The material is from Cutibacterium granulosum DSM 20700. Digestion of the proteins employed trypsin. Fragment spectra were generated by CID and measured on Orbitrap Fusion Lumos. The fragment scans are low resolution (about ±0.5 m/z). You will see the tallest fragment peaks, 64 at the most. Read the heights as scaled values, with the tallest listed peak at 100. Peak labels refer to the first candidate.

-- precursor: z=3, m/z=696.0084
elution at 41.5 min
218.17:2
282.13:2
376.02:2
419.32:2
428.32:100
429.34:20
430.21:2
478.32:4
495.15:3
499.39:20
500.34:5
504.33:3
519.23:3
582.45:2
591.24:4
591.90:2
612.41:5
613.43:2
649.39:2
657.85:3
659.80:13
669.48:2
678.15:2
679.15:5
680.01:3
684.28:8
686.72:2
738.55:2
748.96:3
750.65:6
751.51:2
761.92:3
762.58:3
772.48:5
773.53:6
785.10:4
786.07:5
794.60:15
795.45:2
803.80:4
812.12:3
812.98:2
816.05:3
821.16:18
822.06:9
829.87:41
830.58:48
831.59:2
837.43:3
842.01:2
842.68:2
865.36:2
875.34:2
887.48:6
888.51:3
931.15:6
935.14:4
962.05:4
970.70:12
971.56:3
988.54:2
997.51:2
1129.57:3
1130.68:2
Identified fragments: 218.17 y2 +AK | 428.32 y4 +PL | 499.39 y5 +A | 612.41 y6 +L | 772.48 y7 +C(cam) | 887.48 y8 +N(deam) | 988.54 y9 +T | 478.32 b4 | 837.43 b8 | 997.51 b9 +C(cam) | 657.85 b12++ +TTN(deam) | 794.60 b14++ +C(cam)L | 829.87 b15++ +A | 935.14 b17++ +PL | 970.70 b18++ +A | 659.80 y12-H2O++ | 821.16 b15-H2O++ | 429.34 y4 isotope | 500.34 y5 isotope | 613.43 y6 isotope | 888.51 y8 isotope
Best hit: HNIISNASC(cam)TTN(deam)C(cam)LAPLAK (firm)
Mods: carbamidomethylation on C9, deamidation on N12 and carbamidomethylation on C13
Calculated mass: 2084.9983 Da
Precursor error: +2.4 ppm
Backbone bonds with an ion: 11 of 18
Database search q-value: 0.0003
Protein's organism: Cutibacterium granulosum
Neutral mass: 2085.003 Da
Order not shown by the fragments: H1-I4, S5-S8, P16-L17